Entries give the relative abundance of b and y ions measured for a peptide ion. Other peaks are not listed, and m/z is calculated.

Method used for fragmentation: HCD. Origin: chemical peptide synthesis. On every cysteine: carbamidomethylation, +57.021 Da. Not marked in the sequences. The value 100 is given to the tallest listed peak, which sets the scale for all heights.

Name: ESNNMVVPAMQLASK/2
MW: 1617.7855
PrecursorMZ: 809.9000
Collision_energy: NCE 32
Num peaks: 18
147.113 2 y1
217.082 1 b2
234.145 4 y2
305.182 5 y3
331.125 2 b3
418.266 8 y4
423.231 3 y8 2+
445.168 7 b4
546.325 5 y5
576.208 12 b5
675.277 5 b6
677.365 7 y6
748.402 3 y7
774.345 2 b7
845.455 100 y8
944.523 52 y9
1043.592 30 y10
1174.632 8 y11

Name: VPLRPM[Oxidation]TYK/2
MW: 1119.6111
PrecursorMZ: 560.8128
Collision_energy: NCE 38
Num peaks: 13
147.113 100 y1
197.128 19 b2
310.176 44 y2
310.213 7 b3
406.228 10 b7 2+
411.224 6 y3
466.314 12 b4
511.279 66 y8 2+
655.312 13 y5
710.402 7 b6
811.449 48 b7
924.497 15 y7
1021.550 30 y8

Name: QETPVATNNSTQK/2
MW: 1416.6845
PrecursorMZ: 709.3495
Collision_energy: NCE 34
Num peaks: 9
147.113 21 y1
258.108 30 b2
359.156 32 b3
530.275 49 y10 2+
691.337 24 y6
792.385 39 y7
863.422 98 y8
962.490 24 y9
1059.543 100 y10

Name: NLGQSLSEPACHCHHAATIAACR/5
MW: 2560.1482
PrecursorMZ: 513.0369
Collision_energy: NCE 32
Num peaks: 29
175.119 11 y1
203.597 1 y3 2+
228.134 24 b2
239.116 4 y4 2+
285.156 4 b3
335.150 10 y2
406.187 33 y3
413.214 4 b4
477.224 43 y4
485.748 11 y9 2+
500.246 23 b5
522.227 5 y13 3+
545.906 5 y14 3+
554.277 5 y10 2+
578.257 100 y15 3+
590.308 11 y5
613.330 5 b6
621.272 3 y16 3+
634.293 6 y11 2+
650.282 17 y17 3+
691.356 17 y6
702.822 12 y12 2+
762.393 24 y7
782.838 13 y13 2+
818.356 13 y14 2+
833.430 22 y8
866.883 39 y15 2+
970.489 6 y9
1107.548 4 y10

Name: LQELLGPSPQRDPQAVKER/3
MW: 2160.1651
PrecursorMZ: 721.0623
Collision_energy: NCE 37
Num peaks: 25
175.119 22 y1
242.150 50 b2
304.162 3 y2
365.714 1 y6 2+
371.193 48 b3
414.240 4 y7 2+
432.257 4 y3
484.277 9 b4
531.325 3 y4
549.804 2 y9 2+
602.362 6 y5
610.343 1 b11 2+
613.834 1 y10 2+
662.360 10 y11 2+
705.876 3 y12 2+
730.421 2 y6
754.402 37 y13 2+
782.913 100 y14 2+
827.473 82 y7
839.455 52 y15 2+
895.997 27 y16 2+
942.500 4 y8
960.518 47 y17 2+
1024.548 4 y18 2+
1334.706 2 b12

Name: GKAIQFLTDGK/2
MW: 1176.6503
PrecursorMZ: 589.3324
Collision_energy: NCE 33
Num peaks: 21
147.113 30 y1
186.124 100 b2
204.134 69 y2
257.161 51 b3
319.161 28 y3
370.245 19 b4
420.209 58 y4
461.256 3 y8 2+
498.303 8 b5
516.280 3 b10 2+
533.293 38 y5
560.822 10 y10 2+
645.372 9 b6
680.361 66 y6
758.456 6 b7
808.420 51 y7
859.504 4 b8
921.504 62 y8
974.531 19 b9
992.541 94 y9
1031.552 6 b10

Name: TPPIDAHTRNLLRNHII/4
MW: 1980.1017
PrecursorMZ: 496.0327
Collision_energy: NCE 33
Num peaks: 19
132.102 16 y1
199.108 24 b2
245.186 9 y2
296.160 2 b3
486.620 4 y12 3+
496.804 17 y8 2+
524.962 6 y13 3+
552.283 2 b10 2+
562.657 5 y14 3+
595.008 76 y15 3+
608.825 2 b11 2+
625.378 5 y10 2+
627.359 14 y16 3+
652.389 4 y5
693.907 15 y11 2+
729.426 30 y12 2+
786.940 100 y13 2+
843.482 43 y14 2+
892.008 7 y15 2+

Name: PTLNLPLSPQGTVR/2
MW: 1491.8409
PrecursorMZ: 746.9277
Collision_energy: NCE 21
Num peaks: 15
175.119 4 y1
199.108 5 b2
274.187 2 y2
312.192 7 b3
426.235 16 b4
539.319 61 b5
560.315 3 y5
647.878 7 y12 2+
657.368 13 y6
744.400 12 y7
749.456 5 b7
836.488 5 b8
954.537 100 y9
1067.621 7 y10
1181.664 7 y11

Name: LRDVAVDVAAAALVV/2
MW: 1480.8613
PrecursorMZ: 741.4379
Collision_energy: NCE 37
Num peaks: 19
118.086 2 y1
217.155 13 y2
385.214 16 b7 2+
385.219 16 b3
434.748 57 b8 2+
470.267 100 b9 2+
484.288 2 b4
505.785 44 b10 2+
541.304 9 b11 2+
555.325 5 b5
576.822 2 b12 2+
654.393 7 b6
769.420 52 b7
868.489 24 b8
939.526 23 b9
1010.563 15 b10
1081.600 12 b11
1152.637 42 b12
1265.721 11 b13

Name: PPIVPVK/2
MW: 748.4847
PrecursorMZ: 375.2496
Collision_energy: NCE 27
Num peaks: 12
147.113 42 y1
195.113 3 b2
246.181 5 y2
308.197 9 b3
326.723 100 y6 2+
343.234 86 y3
407.265 83 b4
442.302 24 y4
504.318 17 b5
555.386 13 y5
603.386 25 b6
652.439 87 y6